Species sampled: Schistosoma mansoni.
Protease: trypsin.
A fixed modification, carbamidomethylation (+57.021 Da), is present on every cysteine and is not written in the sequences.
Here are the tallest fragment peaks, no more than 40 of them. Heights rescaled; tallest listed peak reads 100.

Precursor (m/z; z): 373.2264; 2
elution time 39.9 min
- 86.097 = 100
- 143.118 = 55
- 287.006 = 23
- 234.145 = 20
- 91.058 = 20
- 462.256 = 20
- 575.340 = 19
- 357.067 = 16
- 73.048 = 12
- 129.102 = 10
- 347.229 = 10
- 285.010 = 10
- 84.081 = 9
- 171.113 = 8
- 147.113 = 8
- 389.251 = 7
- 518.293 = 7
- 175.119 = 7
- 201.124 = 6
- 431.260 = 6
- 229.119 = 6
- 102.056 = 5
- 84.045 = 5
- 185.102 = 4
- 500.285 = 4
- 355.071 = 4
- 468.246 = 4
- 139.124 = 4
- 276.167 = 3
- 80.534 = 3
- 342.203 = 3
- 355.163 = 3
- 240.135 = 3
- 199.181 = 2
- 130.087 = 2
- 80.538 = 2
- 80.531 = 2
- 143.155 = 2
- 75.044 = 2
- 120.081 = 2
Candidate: GLIDISK (0.99)
Molecular formula: C33H60N8O11
Calculated monoisotopic mass: 744.4382 Da
Matched intensity: 63%
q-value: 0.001
Source protein: RNA helicase (A0A3Q0KVF3)
Observed mass: 744.438 Da
Peaks accounted for: 84.081 [Imm-K-NH3]; 86.097 [Imm-L/I]; 129.102 [y1-H2O]; 130.087 [y1-NH3]; 143.118 [a2]; 147.113 [y1]; 171.113 [b2]; 201.124 [internal IS]; 229.119 [internal ID]; 234.145 [y2]; 342.203 [internal LID]; 347.229 [y3]; 462.256 [y4]; 575.340 [y5]